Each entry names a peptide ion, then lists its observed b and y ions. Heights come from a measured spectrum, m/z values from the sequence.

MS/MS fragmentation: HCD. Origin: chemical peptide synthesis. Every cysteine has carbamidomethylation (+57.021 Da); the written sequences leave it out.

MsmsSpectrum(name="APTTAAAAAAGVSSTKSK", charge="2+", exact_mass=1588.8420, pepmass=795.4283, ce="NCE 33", msms={
    1077.590: (0.72, "y12"),
    864.479: (0.35, "y9"),
    854.437: (0.01, "b11"),
    726.378: (0.01, "b9"),
    610.336: (0.01, "y14²⁺"),
    584.304: (0.05, "b7"),
    513.267: (0.35, "b6"),
    442.230: (0.01, "b5"),
    371.193: (1.00, "b4"),
    270.145: (0.01, "b3"),
    234.145: (0.57, "y2"),
    169.097: (0.01, "b2"),
    147.113: (0.21, "y1")
})

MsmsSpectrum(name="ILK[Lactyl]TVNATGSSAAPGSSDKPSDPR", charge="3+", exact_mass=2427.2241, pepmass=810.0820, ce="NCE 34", msms={
    1142.544: (0.11, "y11"),
    699.378: (0.03, "y6"),
    571.283: (0.05, "y5"),
    427.292: (0.08, "b3"),
    314.207: (0.03, "b5²⁺"),
    272.172: (1.00, "y2"),
    227.175: (0.04, "b2"),
    175.119: (0.11, "y1")
})

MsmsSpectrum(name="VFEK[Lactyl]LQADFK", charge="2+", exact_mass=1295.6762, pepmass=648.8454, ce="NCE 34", msms={
    1197.615: (0.26, "y9"),
    1050.547: (1.00, "y8"),
    921.504: (0.68, "y7"),
    817.445: (0.01, "b6"),
    721.388: (0.91, "y6"),
    689.387: (0.03, "b5"),
    608.304: (0.50, "y5"),
    599.311: (0.06, "y9²⁺"),
    576.303: (0.11, "b4"),
    480.245: (0.49, "y4"),
    461.256: (0.04, "y7²⁺"),
    409.208: (0.26, "y3"),
    376.187: (0.09, "b3"),
    294.181: (0.75, "y2"),
    247.144: (0.48, "b2"),
    147.113: (0.26, "y1")
})

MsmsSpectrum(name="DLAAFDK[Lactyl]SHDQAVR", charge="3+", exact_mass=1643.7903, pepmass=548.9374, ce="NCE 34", msms={
    1274.612: (0.09, "y10"),
    1127.544: (0.37, "y9"),
    1012.517: (0.26, "y8"),
    812.401: (0.97, "y7"),
    725.369: (0.52, "y6"),
    708.847: (0.60, "y12²⁺"),
    673.328: (0.62, "y11²⁺"),
    637.810: (0.82, "y10²⁺"),
    588.310: (0.37, "y5"),
    564.276: (0.58, "y9²⁺"),
    506.762: (0.51, "y8²⁺"),
    473.283: (0.44, "y4"),
    406.704: (0.12, "y7²⁺"),
    371.193: (0.07, "b4"),
    363.188: (0.11, "y6²⁺"),
    345.224: (0.14, "y3"),
    300.155: (0.35, "b3"),
    274.187: (0.11, "y2"),
    229.118: (1.00, "b2"),
    175.119: (0.41, "y1")
})

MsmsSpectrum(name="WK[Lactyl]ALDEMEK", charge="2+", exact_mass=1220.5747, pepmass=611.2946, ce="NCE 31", msms={
    1035.503: (0.35, "y8"),
    946.434: (0.01, "b7"),
    835.387: (1.00, "y7"),
    815.393: (0.02, "b6"),
    764.349: (0.23, "y6"),
    686.351: (0.03, "b5"),
    651.265: (0.15, "y5"),
    571.324: (0.01, "b4"),
    538.242: (0.01, "b8²⁺"),
    536.238: (0.14, "y4"),
    458.240: (0.11, "b3"),
    408.200: (0.02, "b6²⁺"),
    407.196: (0.16, "y3"),
    387.203: (0.26, "b2"),
    343.679: (0.01, "b5²⁺"),
    286.166: (0.01, "b4²⁺"),
    276.155: (0.15, "y2"),
    147.113: (0.20, "y1")
})

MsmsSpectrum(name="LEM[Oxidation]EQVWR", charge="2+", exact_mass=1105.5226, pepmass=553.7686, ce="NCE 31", msms={
    993.446: (0.26, "y7"),
    864.403: (0.44, "y6"),
    746.339: (0.04, "b6"),
    717.368: (0.32, "y5"),
    647.271: (0.09, "b5"),
    588.325: (0.10, "y4"),
    497.227: (0.03, "y7²⁺"),
    460.267: (0.27, "y3"),
    432.705: (0.09, "y6²⁺"),
    390.169: (0.11, "b3"),
    361.198: (0.50, "y2"),
    359.188: (0.04, "y5²⁺"),
    243.134: (0.39, "b2"),
    175.119: (1.00, "y1")
})

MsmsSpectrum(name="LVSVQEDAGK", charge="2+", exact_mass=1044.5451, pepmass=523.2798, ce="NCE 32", msms={
    932.468: (0.05, "y9"),
    833.400: (1.00, "y8"),
    771.388: (0.06, "b7"),
    746.368: (0.09, "y7"),
    647.299: (0.29, "y6"),
    519.241: (0.06, "y5"),
    466.738: (0.03, "y9²⁺"),
    417.204: (0.02, "y8²⁺"),
    390.198: (0.07, "y4"),
    373.688: (0.02, "y7²⁺"),
    324.153: (0.01, "y6²⁺"),
    300.192: (0.09, "b3"),
    275.171: (0.15, "y3"),
    260.124: (0.01, "y5²⁺"),
    213.160: (0.32, "b2"),
    204.134: (0.05, "y2"),
    147.113: (0.29, "y1")
})

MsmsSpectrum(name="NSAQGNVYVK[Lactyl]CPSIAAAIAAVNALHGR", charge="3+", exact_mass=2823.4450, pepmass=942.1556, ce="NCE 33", msms={
    1531.870: (0.83, "y16"),
    1434.818: (0.08, "y15"),
    1347.786: (0.12, "y14"),
    1297.163: (0.02, "b25²⁺"),
    1234.702: (0.81, "y13"),
    1212.644: (0.02, "y23²⁺"),
    1163.664: (0.57, "y12"),
    1133.559: (0.15, "b10"),
    1092.627: (0.58, "y11"),
    1021.590: (0.59, "y10"),
    933.442: (0.08, "b9"),
    908.506: (1.00, "y9"),
    837.469: (0.57, "y8"),
    834.374: (0.10, "b8"),
    766.439: (0.50, "y16²⁺"),
    766.432: (0.50, "y7"),
    671.311: (0.33, "b7"),
    667.363: (0.35, "y6"),
    617.854: (0.03, "y13²⁺"),
    582.336: (0.02, "y12²⁺"),
    572.242: (0.07, "b6"),
    553.320: (0.11, "y5"),
    546.817: (0.01, "y11²⁺"),
    511.299: (0.11, "y10²⁺"),
    482.283: (0.11, "y4"),
    458.199: (0.09, "b5"),
    454.757: (0.04, "y9²⁺"),
    419.238: (0.03, "y8²⁺"),
    401.178: (0.09, "b4"),
    369.199: (0.13, "y3"),
    334.185: (0.01, "y6²⁺"),
    273.119: (0.23, "b3"),
    232.140: (0.15, "y2"),
    202.082: (0.31, "b2"),
    175.119: (0.05, "y1")
})

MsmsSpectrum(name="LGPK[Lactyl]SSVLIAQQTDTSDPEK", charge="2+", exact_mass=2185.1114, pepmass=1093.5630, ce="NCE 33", msms={
    1718.844: (0.07, "y16"),
    1631.812: (0.06, "y15"),
    1445.712: (0.25, "y13"),
    1332.628: (0.30, "y12"),
    1219.544: (0.58, "y11"),
    1148.507: (0.11, "y10"),
    1020.448: (0.14, "y9"),
    1008.510: (0.04, "y18²⁺"),
    967.582: (0.05, "b9"),
    892.389: (0.23, "y8"),
    854.498: (0.09, "b8"),
    791.342: (0.15, "y7"),
    741.414: (0.09, "b7"),
    676.315: (0.30, "y6"),
    575.267: (0.14, "y5"),
    555.314: (0.09, "b5"),
    488.235: (0.12, "y4"),
    468.282: (0.20, "b4"),
    373.208: (1.00, "y3"),
    276.155: (0.07, "y2"),
    268.166: (0.05, "b3"),
    147.113: (0.12, "y1")
})

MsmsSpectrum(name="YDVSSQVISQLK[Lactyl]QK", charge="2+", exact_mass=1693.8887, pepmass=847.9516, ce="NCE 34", msms={
    1317.737: (0.29, "y11"),
    1015.615: (0.26, "y8"),
    916.546: (0.72, "y7"),
    803.462: (1.00, "y6"),
    588.372: (0.21, "y4"),
    475.287: (0.56, "y3"),
    378.166: (0.18, "b3"),
    279.098: (0.81, "b2"),
    147.113: (0.72, "y1")
})